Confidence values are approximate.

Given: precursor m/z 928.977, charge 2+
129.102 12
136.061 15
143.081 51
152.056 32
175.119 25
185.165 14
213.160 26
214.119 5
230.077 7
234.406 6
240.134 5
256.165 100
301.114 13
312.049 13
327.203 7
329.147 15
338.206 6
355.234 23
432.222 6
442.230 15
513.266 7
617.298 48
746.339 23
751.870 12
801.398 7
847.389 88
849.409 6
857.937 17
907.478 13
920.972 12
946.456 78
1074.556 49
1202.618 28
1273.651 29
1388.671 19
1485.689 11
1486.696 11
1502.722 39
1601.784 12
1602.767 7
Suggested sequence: (+43.01)-VLVNDAQKVTEGQQER, probability 0.99
PTMs: carbamylation on the N-terminus
Formula: C76H129N25O29
Monoisotopic mass: 1855.9388 Da
Share of listed intensity explained: 85%
Protein match: Transcription intermediary factor 1-beta (TRIM28, Q13263)
Location: 312-327
Taxon: Homo sapiens
Measured neutral mass: 1855.939 Da
Residues the ladder does not order: G12-Q13, Q14-E15
Marked peaks: [(143.08, "b(1)"), (175.12, "y(1)"), (185.17, "internal LV-CO"), (213.16, "internal LV"), (214.12, "internal VN"), (230.08, "internal ND"), (256.17, "b(2)"), (301.11, "internal NDA"), (327.20, "internal LVN"), (329.15, "internal VND"), (355.23, "b(3)"), (432.22, "y(3)"), (442.23, "internal LVND"), (617.30, "y(5)"), (746.34, "y(6)"), (751.87, "y(13)^2+"), (801.40, "y(14)^2+"), (847.39, "y(7)"), (857.94, "y(15)^2+"), (946.46, "y(8)"), (1074.56, "y(9)"), (1202.62, "y(10)"), (1273.65, "y(11)"), (1388.67, "y(12)"), (1485.69, "y(13)-NH3"), (1486.70, "y(13)-NH3 iso1"), (1502.72, "y(13)"), (1601.78, "y(14)")]

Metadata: The sample was obtained from Homo sapiens. Sample conditions: material: lung tissue; clinical group: lung squamous cell carcinoma tumor; method: label-free LC-MS/MS, Q Exactive, basic reversed-phase fractionation; fraction: bRPLC fraction 05. The protease here was trypsin. Fragmentation = HCD.